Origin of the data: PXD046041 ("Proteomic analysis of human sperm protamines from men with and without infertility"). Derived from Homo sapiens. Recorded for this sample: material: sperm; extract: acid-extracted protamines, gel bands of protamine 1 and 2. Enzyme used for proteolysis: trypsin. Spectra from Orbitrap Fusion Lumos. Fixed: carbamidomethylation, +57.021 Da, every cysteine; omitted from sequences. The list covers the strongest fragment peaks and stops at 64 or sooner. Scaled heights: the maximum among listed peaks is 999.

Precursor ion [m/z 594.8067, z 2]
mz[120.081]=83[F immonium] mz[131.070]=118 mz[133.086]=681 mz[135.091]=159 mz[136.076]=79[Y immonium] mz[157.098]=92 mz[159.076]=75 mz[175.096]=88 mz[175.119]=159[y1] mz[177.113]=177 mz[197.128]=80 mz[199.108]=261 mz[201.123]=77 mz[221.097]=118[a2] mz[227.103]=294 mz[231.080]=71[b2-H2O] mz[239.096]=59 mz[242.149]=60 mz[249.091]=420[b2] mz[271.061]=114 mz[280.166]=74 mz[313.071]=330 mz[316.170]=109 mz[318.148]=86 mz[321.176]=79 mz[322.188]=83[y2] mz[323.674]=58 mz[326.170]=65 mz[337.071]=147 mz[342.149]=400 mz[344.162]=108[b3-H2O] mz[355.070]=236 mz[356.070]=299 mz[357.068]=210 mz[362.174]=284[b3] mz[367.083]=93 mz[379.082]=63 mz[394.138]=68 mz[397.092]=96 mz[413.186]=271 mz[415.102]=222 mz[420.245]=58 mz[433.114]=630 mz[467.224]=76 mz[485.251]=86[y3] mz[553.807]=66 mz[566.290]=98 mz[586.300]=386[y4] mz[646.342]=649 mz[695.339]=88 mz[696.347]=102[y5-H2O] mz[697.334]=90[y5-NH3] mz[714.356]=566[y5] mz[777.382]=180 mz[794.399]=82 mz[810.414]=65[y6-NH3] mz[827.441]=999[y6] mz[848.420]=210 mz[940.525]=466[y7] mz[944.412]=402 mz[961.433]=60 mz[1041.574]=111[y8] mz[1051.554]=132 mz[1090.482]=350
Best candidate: M(+15.99)TILQTYFR (prob. 99%)
Modified residues: oxidation on M1
Chemical formula: C54H85N13O15S
Explained intensity: 34%
Source protein: V-type proton ATPase subunit G 1 (ATP6V1G1, O75348)
Location: 81-89
Order taken from the database: none